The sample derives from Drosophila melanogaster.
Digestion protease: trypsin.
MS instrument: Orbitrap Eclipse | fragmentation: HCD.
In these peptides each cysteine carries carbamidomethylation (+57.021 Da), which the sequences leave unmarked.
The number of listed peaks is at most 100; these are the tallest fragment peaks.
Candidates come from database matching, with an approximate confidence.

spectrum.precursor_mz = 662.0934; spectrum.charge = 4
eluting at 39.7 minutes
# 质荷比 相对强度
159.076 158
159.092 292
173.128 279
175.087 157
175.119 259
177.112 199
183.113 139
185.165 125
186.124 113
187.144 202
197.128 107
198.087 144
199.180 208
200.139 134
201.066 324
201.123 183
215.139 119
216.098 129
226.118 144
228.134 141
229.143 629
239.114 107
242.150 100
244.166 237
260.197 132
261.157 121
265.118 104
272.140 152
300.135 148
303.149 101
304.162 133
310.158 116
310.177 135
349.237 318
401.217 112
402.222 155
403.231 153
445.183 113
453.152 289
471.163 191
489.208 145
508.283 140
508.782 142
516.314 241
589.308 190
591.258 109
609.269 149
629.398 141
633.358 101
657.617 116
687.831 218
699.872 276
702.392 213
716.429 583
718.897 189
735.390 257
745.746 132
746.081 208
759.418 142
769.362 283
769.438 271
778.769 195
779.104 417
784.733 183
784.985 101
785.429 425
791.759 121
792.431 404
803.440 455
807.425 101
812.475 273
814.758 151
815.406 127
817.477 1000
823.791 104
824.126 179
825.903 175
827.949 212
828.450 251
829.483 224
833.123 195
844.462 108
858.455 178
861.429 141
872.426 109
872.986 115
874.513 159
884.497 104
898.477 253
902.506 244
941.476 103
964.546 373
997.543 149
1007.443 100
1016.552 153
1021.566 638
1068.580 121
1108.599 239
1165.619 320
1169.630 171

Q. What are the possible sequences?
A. FGRLDLTVNCAGTATAVKTFNFNK [confident, 99%]

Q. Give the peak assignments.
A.
y2: 261.157
y7: 898.477
y8: 997.543
y9: 1068.580
y10: 1169.630
y13^2+: 699.872
y14^2+: 735.390
y15^2+: 815.406
y16^2+: 872.426
b5: 589.308
b6: 702.392
b7: 803.440
b7^2+: 402.222
b8: 902.506
b9: 1016.552
b9^2+: 508.782
b7-H2O: 785.429
b8-H2O: 884.497
a8: 874.513

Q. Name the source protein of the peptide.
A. 3-hydroxyacyl-CoA dehydrogenase type-2 (scu, O18404), residues 76 to 99.